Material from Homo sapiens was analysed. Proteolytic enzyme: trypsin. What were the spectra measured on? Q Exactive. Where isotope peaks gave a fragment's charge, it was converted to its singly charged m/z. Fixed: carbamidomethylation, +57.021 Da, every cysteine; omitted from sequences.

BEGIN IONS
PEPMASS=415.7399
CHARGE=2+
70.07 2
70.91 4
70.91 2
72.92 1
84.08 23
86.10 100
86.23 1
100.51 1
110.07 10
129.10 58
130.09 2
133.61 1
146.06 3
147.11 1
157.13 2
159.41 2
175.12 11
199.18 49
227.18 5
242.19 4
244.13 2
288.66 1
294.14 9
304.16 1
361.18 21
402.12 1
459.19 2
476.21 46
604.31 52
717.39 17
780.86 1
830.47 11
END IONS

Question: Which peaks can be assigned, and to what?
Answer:
m/z 175.12: y1 +R
m/z 361.18: y3 +AD
m/z 476.21: y4 +D
m/z 604.31: y5 +K
m/z 717.39: y6 +I
m/z 227.18: b2 +LI
m/z 459.19: y4-NH3
m/z 294.14: y5-NH3++
m/z 199.18: a2
m/z 830.47: prec
m/z 242.19: int. IK
m/z 244.13: int. KD
m/z 84.08: immonium K-NH3
m/z 86.10: immonium L/I

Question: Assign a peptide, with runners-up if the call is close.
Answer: LIKDADR (confidence 95%); else KLLDEGR (confidence 5%)
Different peptides fit this precursor.

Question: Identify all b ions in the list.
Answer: b2.

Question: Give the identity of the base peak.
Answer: The annotation at m/z 86.10 is immonium L/I, which stands for the immonium ion of leucine or isoleucine.